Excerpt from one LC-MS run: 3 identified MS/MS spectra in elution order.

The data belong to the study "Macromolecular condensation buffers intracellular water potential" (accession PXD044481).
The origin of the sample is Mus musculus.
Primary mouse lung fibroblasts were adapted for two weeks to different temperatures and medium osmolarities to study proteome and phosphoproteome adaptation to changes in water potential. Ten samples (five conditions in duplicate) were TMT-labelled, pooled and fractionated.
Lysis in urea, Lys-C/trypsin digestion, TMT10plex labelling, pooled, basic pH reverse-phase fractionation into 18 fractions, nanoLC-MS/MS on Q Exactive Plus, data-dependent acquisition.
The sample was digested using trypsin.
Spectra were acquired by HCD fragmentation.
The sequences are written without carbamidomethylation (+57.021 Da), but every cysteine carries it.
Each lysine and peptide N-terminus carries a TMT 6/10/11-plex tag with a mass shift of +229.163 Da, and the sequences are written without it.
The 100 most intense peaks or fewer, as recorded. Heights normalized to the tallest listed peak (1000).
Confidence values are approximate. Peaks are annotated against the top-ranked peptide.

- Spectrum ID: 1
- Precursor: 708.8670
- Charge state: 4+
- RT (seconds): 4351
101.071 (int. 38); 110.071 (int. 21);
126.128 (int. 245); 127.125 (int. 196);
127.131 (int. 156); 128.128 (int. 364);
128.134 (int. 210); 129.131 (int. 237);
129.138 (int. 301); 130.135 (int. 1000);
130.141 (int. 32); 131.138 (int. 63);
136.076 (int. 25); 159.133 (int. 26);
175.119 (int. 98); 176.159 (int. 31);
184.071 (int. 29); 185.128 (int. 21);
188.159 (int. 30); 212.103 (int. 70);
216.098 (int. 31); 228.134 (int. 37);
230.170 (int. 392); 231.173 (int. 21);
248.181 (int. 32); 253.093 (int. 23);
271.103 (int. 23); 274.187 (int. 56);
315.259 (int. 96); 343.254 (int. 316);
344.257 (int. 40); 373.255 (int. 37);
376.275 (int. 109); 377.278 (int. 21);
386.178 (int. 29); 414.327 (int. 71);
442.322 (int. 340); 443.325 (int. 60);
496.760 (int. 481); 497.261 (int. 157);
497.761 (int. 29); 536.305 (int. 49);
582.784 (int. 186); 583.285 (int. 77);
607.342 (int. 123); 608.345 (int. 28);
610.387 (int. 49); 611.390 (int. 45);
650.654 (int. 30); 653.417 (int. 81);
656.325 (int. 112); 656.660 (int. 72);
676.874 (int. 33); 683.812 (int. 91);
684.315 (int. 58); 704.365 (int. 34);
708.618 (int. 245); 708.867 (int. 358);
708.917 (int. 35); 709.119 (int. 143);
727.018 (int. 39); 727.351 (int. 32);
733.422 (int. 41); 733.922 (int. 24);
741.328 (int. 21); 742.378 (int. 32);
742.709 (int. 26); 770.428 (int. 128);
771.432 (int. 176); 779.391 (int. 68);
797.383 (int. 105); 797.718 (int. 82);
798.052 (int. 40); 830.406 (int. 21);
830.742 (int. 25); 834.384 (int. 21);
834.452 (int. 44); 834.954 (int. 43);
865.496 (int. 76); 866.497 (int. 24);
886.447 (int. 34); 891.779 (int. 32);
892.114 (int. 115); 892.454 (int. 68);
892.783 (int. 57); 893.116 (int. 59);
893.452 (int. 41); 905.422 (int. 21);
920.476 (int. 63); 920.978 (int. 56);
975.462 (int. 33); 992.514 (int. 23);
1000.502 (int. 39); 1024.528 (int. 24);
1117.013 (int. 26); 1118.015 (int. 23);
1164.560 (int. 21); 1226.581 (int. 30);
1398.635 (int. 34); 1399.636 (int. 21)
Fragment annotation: 376.275 -> y1 +K; 536.305 -> y2 +C; 607.342 -> y3 +A; 779.391 -> y5 +GD; 992.514 -> y7 +GR; 496.760 -> y7(2+); 1164.560 -> y9 +GD; 582.784 -> y9(2+); 683.812 -> y11(2+) +SD; 741.328 -> y12(2+) +D; 656.325 -> y14(3+) +QK; 727.018 -> y16(3+) +PD; 797.383 -> y18(3+) +PN; 830.406 -> y19(3+) +V; 343.254 -> b1 +L; 442.322 -> b2 +V; 653.417 -> b4 +PN; 865.496 -> b6 +PD; 733.422 -> b9(2+) +QKD; 834.452 -> b11(2+) +SD; 920.476 -> b13(2+) +GD; 742.378 -> b17(3+); 315.259 -> a1; 414.327 -> a2; 704.365 -> prec-17(4+); 708.618 -> prec(4+); 212.103 -> int(PN); 386.178 -> int(GDGR); 101.071 -> imm(Q); 230.170 -> whole tag; 126.128 -> reporter ion; 127.125 -> reporter ion; 127.131 -> reporter ion; 128.128 -> reporter ion; 128.134 -> reporter ion; 129.131 -> reporter ion; 129.138 -> reporter ion; 130.135 -> reporter ion; 130.141 -> reporter ion; 131.138 -> reporter ion; 231.173 -> whole tag M+1; 344.257 -> b1 M+1; 377.278 -> y1 M+1; 443.325 -> b2 M+1; 497.261 -> y7(2+) M+1; 497.761 -> y7(2+) M+2; 583.285 -> y9(2+) M+1; 608.345 -> y3 M+1; 656.660 -> y14(3+) M+1; 684.315 -> y11(2+) M+1; 708.867 -> prec(4+) M+1; 709.119 -> prec(4+) M+2; 727.351 -> y16(3+) M+1; 733.922 -> b9(2+) M+1; 742.709 -> b17(3+) M+1; 797.718 -> y18(3+) M+1; 798.052 -> y18(3+) M+2; 830.742 -> y19(3+) M+1; 834.954 -> b11(2+) M+1; 866.497 -> b6 M+1; 920.978 -> b13(2+) M+1
Possible peptides:
  LVPNPDQKDSDGDGRGDACK selected as M+1	99%
Measured neutral mass: 2831.439 Da (M+1 peak)

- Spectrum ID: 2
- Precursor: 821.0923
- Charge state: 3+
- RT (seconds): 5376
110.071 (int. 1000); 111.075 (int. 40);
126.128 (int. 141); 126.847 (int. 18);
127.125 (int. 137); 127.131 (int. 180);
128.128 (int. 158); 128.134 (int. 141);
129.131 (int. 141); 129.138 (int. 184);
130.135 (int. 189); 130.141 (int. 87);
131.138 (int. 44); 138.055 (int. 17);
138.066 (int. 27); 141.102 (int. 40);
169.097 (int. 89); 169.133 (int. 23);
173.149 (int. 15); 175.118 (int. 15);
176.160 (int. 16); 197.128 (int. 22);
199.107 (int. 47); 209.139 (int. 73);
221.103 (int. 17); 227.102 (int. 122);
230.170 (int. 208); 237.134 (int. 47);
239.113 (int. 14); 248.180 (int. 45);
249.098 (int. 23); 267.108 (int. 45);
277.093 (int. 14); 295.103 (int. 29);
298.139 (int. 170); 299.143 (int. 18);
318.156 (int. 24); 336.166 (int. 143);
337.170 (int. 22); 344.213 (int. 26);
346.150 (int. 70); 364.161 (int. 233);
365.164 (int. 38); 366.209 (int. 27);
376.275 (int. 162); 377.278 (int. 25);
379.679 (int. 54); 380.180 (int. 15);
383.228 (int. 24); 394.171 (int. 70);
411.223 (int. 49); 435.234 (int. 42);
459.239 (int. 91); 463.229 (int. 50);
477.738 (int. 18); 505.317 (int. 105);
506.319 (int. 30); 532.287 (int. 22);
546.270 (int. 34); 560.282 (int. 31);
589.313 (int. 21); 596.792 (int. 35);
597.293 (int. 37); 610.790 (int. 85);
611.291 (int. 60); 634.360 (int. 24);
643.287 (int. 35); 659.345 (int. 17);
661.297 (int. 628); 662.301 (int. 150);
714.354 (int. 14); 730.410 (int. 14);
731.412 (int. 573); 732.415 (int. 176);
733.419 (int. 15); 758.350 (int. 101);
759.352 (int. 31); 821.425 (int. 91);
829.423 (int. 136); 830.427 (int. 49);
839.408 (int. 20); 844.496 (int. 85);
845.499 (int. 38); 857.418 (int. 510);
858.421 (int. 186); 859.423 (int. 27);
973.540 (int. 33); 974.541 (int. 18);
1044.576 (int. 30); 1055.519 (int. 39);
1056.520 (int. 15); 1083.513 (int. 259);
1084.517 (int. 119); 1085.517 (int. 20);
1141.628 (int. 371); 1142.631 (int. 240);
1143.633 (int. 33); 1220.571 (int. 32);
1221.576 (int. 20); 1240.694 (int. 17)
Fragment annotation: 376.275 -> y1 +K; 505.317 -> y2 +E; 634.360 -> y3 +E; 731.412 -> y4 +P; 366.209 -> y4(2+); 844.496 -> y5 +L; 973.540 -> y6 +E; 1044.576 -> y7 +A; 1141.628 -> y8 +P; 1240.694 -> y9 +V; 344.213 -> b1 +N; 459.239 -> b2 +D; 546.270 -> b3 +S; 661.297 -> b4 +D; 758.350 -> b5 +P; 857.418 -> b6 +V; 1083.513 -> b8 +PE; 1220.571 -> b9 +H; 610.790 -> b9(2+); 643.287 -> b4-18; 839.408 -> b6-18; 829.423 -> a6; 1055.519 -> a8; 141.102 -> int(PA-28); 169.097 -> int(PA); 169.133 -> int(PV-28); 197.128 -> int(PV); 199.107 -> int(PE-28); 209.139 -> int(HV-28); 227.102 -> int(PE); 237.134 -> int(HV); 239.113 -> int(EH-28); 249.098 -> int(EH-18); 267.108 -> int(EH); 298.139 -> int(PAE); 346.150 -> int(PEH-18); 364.161 -> int(PEH); 411.223 -> int(PAEL); 463.229 -> int(VPEH); 560.282 -> int(PVPEH); 659.345 -> int(PVPEHV); 110.071 -> imm(H); 230.170 -> whole tag; 126.128 -> reporter ion; 127.125 -> reporter ion; 127.131 -> reporter ion; 128.128 -> reporter ion; 128.134 -> reporter ion; 129.131 -> reporter ion; 129.138 -> reporter ion; 130.135 -> reporter ion; 130.141 -> reporter ion; 131.138 -> reporter ion; 111.075 -> imm(H) M+1; 299.143 -> int(PAE) M+1; 365.164 -> int(PEH) M+1; 377.278 -> y1 M+1; 506.319 -> y2 M+1; 611.291 -> b9(2+) M+1; 662.301 -> b4 M+1; 732.415 -> y4 M+1; 733.419 -> y4 M+2; 759.352 -> b5 M+1; 830.427 -> a6 M+1; 845.499 -> y5 M+1; 858.421 -> b6 M+1; 859.423 -> b6 M+2; 974.541 -> y6 M+1; 1056.520 -> a8 M+1; 1084.517 -> b8 M+1; 1085.517 -> b8 M+2; 1142.631 -> y8 M+1; 1143.633 -> y8 M+2; 1221.576 -> b9 M+1
Possible peptides:
  NDSDPVPEHVPAELPEEK selected as M+1	99%
Measured neutral mass: 2460.255 Da (M+1 peak)

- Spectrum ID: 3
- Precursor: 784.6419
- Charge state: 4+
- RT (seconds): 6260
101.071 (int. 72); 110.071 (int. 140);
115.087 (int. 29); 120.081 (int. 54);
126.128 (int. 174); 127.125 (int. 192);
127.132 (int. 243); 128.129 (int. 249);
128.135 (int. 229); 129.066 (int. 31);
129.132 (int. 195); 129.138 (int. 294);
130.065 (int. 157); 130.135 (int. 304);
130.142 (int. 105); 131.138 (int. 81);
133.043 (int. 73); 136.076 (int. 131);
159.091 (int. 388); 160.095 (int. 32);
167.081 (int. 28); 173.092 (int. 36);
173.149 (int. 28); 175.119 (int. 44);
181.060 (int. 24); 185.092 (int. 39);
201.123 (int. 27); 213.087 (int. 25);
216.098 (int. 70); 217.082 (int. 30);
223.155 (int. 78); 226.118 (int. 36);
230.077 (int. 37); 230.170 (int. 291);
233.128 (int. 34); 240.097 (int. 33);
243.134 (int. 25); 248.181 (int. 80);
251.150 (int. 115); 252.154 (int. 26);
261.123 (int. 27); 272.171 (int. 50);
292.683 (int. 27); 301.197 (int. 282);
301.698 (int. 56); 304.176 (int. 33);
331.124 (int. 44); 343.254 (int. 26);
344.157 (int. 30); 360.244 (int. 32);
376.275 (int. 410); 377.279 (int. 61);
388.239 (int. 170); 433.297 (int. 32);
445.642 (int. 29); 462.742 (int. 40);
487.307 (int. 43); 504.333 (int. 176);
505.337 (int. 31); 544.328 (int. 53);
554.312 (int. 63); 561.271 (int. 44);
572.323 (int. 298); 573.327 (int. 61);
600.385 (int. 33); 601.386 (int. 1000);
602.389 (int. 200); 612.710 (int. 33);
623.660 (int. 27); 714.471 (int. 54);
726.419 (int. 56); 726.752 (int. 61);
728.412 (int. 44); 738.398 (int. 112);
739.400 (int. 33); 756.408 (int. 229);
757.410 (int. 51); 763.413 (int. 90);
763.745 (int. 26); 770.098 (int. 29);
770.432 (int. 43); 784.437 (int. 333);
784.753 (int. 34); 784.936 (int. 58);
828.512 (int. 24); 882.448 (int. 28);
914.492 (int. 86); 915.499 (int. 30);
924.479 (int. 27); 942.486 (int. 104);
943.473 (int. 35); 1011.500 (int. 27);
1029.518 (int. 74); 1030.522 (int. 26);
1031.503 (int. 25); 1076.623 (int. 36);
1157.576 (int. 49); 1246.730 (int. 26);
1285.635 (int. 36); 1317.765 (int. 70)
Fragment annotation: 376.275 -> y1 +K; 504.333 -> y2 +Q; 601.386 -> y3 +P; 301.197 -> y3(2+); 714.471 -> y4 +L; 828.512 -> y5 +N; 388.239 -> b2 +GT; 572.323 -> b4 +PS; 756.408 -> b6 +PS; 942.486 -> b7 +W; 1029.518 -> b8 +S; 1157.576 -> b9 +Q; 1285.635 -> b10 +Q; 487.307 -> y2-17; 292.683 -> y3-17(2+); 554.312 -> b4-18; 738.398 -> b6-18; 924.479 -> b7-18; 1011.500 -> b8-18; 360.244 -> a2; 544.328 -> a4; 728.412 -> a6; 914.492 -> a7; 167.081 -> int(PS-18); 173.092 -> int(TA); 185.092 -> int(PS); 201.123 -> int(SL); 216.098 -> int(SQ); 217.082 -> int(TD); 226.118 -> int(PQ); 230.077 -> int(DN); 243.134 -> int(LE); 331.124 -> int(TDN); 344.157 -> int(SQQ); 101.071 -> imm(Q); 133.043 -> imm(C(cam)); 159.091 -> imm(W); 230.170 -> whole tag; 126.128 -> reporter ion; 127.125 -> reporter ion; 127.132 -> reporter ion; 128.129 -> reporter ion; 128.135 -> reporter ion; 129.132 -> reporter ion; 129.138 -> reporter ion; 130.135 -> reporter ion; 130.142 -> reporter ion; 131.138 -> reporter ion; 160.095 -> imm(W) M+1; 301.698 -> y3(2+) M+1; 377.279 -> y1 M+1; 505.337 -> y2 M+1; 573.327 -> b4 M+1; 602.389 -> y3 M+1; 739.400 -> b6-18 M+1; 757.410 -> b6 M+1; 915.499 -> a7 M+1; 1030.522 -> b8 M+1
Possible peptides:
  GTPSPSWSQQCSGSLETATDNLPQK selected as M+1	99%
Measured neutral mass: 3134.538 Da (M+1 peak)